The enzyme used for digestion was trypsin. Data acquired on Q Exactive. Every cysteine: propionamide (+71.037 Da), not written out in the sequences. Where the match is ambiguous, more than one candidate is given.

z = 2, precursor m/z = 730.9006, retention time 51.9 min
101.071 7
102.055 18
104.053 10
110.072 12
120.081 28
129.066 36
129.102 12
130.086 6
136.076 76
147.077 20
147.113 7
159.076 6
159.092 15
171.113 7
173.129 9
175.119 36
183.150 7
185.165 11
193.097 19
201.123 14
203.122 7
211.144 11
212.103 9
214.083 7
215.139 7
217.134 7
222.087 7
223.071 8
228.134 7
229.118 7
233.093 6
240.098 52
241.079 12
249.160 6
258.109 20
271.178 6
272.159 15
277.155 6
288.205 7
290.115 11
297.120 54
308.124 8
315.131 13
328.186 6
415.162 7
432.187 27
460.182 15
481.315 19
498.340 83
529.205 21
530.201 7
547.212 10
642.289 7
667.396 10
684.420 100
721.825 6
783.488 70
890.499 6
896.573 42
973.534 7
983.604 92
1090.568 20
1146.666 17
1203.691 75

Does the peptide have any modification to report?
The answer is no.

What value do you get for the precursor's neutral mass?
Neutral mass: 1459.787 Da; formula: (m/z − 1.00728) × 2.

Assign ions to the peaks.
175.12 y1, 288.21 y2, 498.34 y4, 684.42 y5, 783.49 y6, 896.57 y7, 983.60 y8, 1146.67 y9, 1203.69 y10, 258.11 b2, 315.13 b3, 271.18 y2-NH3, 481.32 y4-NH3, 667.40 y5-NH3, 240.10 b2-H2O, 241.08 b2-NH3, 297.12 b3-H2O, 460.18 b4-H2O, 547.21 b5-H2O, 102.06 a1, 173.13 internal SL-CO, 183.15 internal PI-CO, 201.12 internal SL, 211.14 internal PI, 290.12 internal GYS-H2O, 308.12 internal GYS, 101.07 imm Q, 136.08 imm Y, 159.09 imm W

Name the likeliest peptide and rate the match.
EQGYSLVWPIIR (near certain, 99%)

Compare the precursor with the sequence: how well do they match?
The m/z calculates to 730.8985, so the error is +2.9 ppm.

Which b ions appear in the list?
b2 and b3.

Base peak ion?
The ion y5 accounts for m/z 684.420: the last 5 residues (WPIIR), charge 1+.